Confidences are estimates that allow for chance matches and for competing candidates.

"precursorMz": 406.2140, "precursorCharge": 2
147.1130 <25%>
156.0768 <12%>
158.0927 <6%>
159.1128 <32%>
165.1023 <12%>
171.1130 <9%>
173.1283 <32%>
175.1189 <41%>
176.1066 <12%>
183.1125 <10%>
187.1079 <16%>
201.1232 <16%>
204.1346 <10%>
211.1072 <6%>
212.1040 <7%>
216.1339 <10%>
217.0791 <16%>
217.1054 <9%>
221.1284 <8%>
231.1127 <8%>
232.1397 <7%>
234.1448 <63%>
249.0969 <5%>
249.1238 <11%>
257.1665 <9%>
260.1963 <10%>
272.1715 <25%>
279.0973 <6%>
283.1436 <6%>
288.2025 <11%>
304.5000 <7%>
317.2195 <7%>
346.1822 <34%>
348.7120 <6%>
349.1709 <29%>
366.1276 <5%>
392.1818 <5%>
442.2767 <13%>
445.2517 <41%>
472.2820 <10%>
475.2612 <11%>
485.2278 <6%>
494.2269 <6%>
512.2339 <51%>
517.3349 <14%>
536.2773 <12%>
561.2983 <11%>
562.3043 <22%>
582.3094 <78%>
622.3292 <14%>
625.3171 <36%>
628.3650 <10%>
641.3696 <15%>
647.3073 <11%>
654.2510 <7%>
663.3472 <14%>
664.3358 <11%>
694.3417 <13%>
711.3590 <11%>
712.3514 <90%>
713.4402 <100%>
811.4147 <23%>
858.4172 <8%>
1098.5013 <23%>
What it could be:
  VSIYDSK (prob. 0.99)
Mods: none; Formula: C36H58N8O13; Theoretical neutral mass: 810.4123 Da; Error: +1.4 ppm; Explained intensity: 35%; Source protein: Double-stranded RNA-specific adenosine deaminase (ADAR, P55265); Protein positions: 1109-1115; Protein's organism: Homo sapiens; Observed mass: 810.413 Da; Order not shown by the fragments: none
Assigned peaks:
147.1130 <25%> y1
156.0768 <12%> ?
158.0927 <6%> ?
159.1128 <32%> a2
165.1023 <12%> ?
171.1130 <9%> ?
173.1283 <32%> ?
175.1189 <41%> ?
176.1066 <12%> ?
183.1125 <10%> ?
187.1079 <16%> b2
201.1232 <16%> ?
204.1346 <10%> ?
211.1072 <6%> ?
212.1040 <7%> ?
216.1339 <10%> y2-18
217.0791 <16%> ?
217.1054 <9%> ?
221.1284 <8%> ?
231.1127 <8%> ?
232.1397 <7%> ?
234.1448 <63%> y2
249.0969 <5%> ?
249.1238 <11%> ?
257.1665 <9%> ?
260.1963 <10%> ?
272.1715 <25%> ?
279.0973 <6%> ?
283.1436 <6%> ?
288.2025 <11%> ?
304.5000 <7%> ?
317.2195 <7%> ?
346.1822 <34%> ?
348.7120 <6%> ?
349.1709 <29%> y3
366.1276 <5%> internal-YDS
392.1818 <5%> internal-IYD
442.2767 <13%> ?
445.2517 <41%> ?
472.2820 <10%> ?
475.2612 <11%> ?
485.2278 <6%> ?
494.2269 <6%> y4-18
512.2339 <51%> y4
517.3349 <14%> ?
536.2773 <12%> ?
561.2983 <11%> ?
562.3043 <22%> ?
582.3094 <78%> ?
622.3292 <14%> ?
625.3171 <36%> y5
628.3650 <10%> ?
641.3696 <15%> ?
647.3073 <11%> b6-18
654.2510 <7%> ?
663.3472 <14%> ?
664.3358 <11%> ?
694.3417 <13%> y6-18
711.3590 <11%> ?
712.3514 <90%> y6
713.4402 <100%> ?
811.4147 <23%> parent
858.4172 <8%> ?
1098.5013 <23%> ?

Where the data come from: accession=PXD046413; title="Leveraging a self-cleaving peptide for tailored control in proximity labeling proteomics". The origin of the sample is Homo sapiens. Experimental condition: material: cells; extract: streptavidin pull-down of biotinylated proteins. The enzyme used for digestion was trypsin. The peptides were measured on Q Exactive HF. Charge deconvolution was applied to those fragments whose charge was readable.